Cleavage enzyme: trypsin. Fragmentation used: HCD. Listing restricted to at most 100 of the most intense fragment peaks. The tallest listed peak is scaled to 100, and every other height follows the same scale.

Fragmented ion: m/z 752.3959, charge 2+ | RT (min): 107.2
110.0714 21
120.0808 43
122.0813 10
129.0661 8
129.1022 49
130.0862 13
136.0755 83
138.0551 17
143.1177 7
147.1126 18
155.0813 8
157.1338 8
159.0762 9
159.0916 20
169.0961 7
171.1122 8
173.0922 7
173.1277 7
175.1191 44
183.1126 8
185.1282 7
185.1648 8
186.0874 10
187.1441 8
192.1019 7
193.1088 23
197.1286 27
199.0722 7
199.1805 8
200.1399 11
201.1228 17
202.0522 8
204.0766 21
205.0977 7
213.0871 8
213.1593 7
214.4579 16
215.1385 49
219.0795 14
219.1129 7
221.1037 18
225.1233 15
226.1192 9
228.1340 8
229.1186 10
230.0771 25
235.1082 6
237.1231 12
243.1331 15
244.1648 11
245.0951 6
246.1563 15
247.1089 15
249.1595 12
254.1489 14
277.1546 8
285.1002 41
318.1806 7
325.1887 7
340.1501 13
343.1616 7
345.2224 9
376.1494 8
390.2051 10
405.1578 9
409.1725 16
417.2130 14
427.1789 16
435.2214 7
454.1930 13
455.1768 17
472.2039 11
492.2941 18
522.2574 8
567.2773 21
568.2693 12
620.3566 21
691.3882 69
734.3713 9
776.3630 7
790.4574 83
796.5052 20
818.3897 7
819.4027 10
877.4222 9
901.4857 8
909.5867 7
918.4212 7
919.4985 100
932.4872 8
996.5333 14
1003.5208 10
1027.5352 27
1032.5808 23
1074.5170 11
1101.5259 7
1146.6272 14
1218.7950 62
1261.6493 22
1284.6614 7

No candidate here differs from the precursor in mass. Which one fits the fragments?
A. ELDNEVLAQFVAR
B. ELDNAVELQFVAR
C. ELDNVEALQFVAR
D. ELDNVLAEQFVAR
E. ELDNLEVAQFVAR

Answer: E
Matched ions (b and y): 11 for A, 10 for B, 10 for C, 10 for D and 13 for E.

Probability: 99%
Labelled peaks: y8 919.4985 | y7 790.4574 | y6 691.3882 | a2 215.1385 | y1 175.1191 | imm F 120.0808 | y9 1032.5808 | y11 1261.6493 | b5-H2O 567.2773 | y5 620.3566 | y4 492.2941 | b4-NH3 455.1768 | y2 246.1563 | b2-H2O 225.1233 | b2 243.1331 | y10 1146.6272 | b4-H2O 454.1930 | b3-H2O 340.1501 | b4 472.2039 | y3 345.2224 | y8-H2O 901.4857 | int LDN 343.1616 | int FVA 318.1806